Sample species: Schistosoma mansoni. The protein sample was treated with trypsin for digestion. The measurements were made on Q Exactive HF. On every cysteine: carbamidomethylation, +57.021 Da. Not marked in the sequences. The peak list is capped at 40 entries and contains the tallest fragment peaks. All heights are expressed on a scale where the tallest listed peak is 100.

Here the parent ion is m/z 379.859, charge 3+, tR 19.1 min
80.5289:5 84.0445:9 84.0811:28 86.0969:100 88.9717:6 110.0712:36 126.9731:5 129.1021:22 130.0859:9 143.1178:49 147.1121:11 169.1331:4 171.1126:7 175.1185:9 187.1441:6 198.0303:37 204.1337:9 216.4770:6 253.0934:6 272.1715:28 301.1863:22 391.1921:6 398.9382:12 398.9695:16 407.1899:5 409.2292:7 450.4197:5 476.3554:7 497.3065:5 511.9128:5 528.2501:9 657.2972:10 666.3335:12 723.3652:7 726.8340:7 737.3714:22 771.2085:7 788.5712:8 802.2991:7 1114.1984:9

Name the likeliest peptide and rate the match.
GLETAQEHPR (confidence 99%)

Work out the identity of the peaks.
* 84.0445 = immonium E-H2O
* 86.0969 = immonium L/I
* 110.0712 = immonium H
* 143.1178 = a2
* 171.1126 = b2
* 175.1185 = y1
* 272.1715 = y2
* 409.2292 = y3
* 666.3335 = y5
* 737.3714 = y6